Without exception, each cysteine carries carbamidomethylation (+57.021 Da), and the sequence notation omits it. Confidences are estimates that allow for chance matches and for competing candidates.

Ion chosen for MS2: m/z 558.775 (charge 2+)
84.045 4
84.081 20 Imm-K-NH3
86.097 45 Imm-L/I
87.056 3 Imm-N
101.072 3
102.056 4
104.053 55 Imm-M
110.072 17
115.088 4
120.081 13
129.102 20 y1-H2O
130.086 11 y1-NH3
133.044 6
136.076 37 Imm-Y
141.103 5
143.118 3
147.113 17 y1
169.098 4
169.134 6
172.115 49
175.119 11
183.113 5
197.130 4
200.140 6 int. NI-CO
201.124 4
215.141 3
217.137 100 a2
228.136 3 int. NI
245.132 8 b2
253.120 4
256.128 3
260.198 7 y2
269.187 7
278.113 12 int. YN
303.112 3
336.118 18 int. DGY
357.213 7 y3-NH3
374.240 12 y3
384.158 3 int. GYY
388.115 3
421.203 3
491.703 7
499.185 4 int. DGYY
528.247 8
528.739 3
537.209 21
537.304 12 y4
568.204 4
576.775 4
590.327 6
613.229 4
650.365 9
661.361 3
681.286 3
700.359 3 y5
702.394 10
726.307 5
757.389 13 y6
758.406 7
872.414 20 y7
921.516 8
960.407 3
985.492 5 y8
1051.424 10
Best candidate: MLDGYYNIK
Assignment confidence: secure
Calculated mass: 1115.5321 Da
Share of listed intensity explained: 61%
Organism: Plasmodium falciparum
Measured neutral mass: 1115.535 Da
Residues the ladder does not order: none

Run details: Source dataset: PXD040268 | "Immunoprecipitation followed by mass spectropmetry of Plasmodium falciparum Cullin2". organism=Plasmodium falciparum 3D7. Sample details: material: asexual blood-stage parasites (saponin-isolated); genotype: PfCullin-2-cDDHA knock-in (HA-tagged); treatment: bait PfCullin-2-HA; extract: anti-HA immunoprecipitate. Digestion protease: trypsin. Run on Q Exactive HF, fragmented with HCD.